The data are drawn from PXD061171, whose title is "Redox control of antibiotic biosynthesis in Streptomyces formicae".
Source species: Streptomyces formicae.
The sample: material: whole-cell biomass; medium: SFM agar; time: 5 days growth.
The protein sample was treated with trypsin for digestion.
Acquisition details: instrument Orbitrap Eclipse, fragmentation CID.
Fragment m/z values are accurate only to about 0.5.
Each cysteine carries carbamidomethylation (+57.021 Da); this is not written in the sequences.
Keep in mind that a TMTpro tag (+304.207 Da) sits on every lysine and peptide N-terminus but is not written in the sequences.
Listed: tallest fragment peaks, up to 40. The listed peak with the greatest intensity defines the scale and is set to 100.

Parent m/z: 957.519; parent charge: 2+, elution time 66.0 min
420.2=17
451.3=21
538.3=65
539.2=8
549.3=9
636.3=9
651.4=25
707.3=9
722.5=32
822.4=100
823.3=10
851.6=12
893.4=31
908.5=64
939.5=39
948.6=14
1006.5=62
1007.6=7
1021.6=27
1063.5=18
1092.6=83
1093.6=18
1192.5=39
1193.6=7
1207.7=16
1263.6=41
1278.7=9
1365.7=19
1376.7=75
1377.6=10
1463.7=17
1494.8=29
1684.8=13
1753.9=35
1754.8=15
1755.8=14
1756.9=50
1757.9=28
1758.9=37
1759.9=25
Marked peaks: [(822.4, "b5"), (1092.6, "y8"), (1376.7, "b11"), (538.3, "y2"), (908.5, "y6"), (1006.5, "b7"), (1263.6, "b10"), (1192.5, "b9"), (722.5, "y4"), (893.4, "b6"), (1494.8, "y12"), (1021.6, "y7"), (651.4, "y3"), (451.3, "y1"), (1365.7, "y11"), (1063.5, "b8"), (1093.6, "y8 13C"), (420.2, "b1"), (1463.7, "b12"), (1207.7, "y9"), (948.6, "p-H2O++"), (851.6, "y5"), (823.3, "b5 13C"), (1377.6, "b11 13C"), (636.3, "b3"), (707.3, "b4"), (549.3, "b2"), (1278.7, "y10"), (539.2, "y2 13C"), (1193.6, "b9 13C"), (1007.6, "b7 13C")]
What it could be:
- DESADALGEAISK: 0.99
PTMs: only the fixed ones | Intensity explained: 78% | Bond coverage: 12 of 12 | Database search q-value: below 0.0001 | Measured neutral mass: 1913.023 Da